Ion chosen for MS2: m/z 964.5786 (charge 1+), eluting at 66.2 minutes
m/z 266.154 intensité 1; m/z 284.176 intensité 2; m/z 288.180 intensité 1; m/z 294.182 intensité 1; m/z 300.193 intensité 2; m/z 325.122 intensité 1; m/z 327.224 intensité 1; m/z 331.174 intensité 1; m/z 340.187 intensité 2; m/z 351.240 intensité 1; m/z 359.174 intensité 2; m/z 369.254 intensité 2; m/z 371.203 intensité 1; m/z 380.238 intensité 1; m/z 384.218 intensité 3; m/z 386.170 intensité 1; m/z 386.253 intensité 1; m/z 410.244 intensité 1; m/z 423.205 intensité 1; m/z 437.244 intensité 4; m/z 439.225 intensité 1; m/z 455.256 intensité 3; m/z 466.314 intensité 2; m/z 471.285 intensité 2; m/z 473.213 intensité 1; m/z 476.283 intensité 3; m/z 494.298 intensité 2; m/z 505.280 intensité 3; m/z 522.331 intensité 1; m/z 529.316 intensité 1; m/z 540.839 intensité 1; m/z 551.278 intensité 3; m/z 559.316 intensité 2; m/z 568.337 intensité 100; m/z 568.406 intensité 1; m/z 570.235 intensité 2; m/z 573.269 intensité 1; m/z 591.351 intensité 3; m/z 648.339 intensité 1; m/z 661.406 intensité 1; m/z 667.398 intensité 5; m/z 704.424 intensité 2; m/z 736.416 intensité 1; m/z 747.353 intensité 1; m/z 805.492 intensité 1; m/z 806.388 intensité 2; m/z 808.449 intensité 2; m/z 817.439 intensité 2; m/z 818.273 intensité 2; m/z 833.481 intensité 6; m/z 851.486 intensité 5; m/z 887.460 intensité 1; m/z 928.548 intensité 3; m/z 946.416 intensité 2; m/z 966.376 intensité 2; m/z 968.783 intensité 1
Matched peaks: y4 471.285; y5 568.337; y6 667.398; y8 851.486; b5 494.298; b6 591.351; b7 704.424; b8 833.481; y7-H2O 736.416; b5-H2O 476.283; a8 805.492; int. VPP 294.182; int. PLE 340.187; int. PPLE 437.244
First choice: LPSVPPLEL (almost certain, 99%)
Modifications: none; Formula: C46H77N9O13; Calculated monoisotopic mass: 963.5641 Da; Mass error: +7.5 ppm; Bond coverage: 7 of 8; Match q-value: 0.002; Protein: Mediator of RNA polymerase II transcription subunit 15 (MED15, Q96RN5); Residues: 715-723; Observed mass: 963.571 Da

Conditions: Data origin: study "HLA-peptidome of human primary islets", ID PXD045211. The sample under study is from Homo sapiens. Sample conditions: material: pancreatic islets; clinical group: non-diabetic donor; treatment: none (untreated); extract: HLA class I-bound peptides (W6/32 immunoprecipitation). Protease treatment was omitted before the peptides were measured. Spectrometer: timsTOF SCP.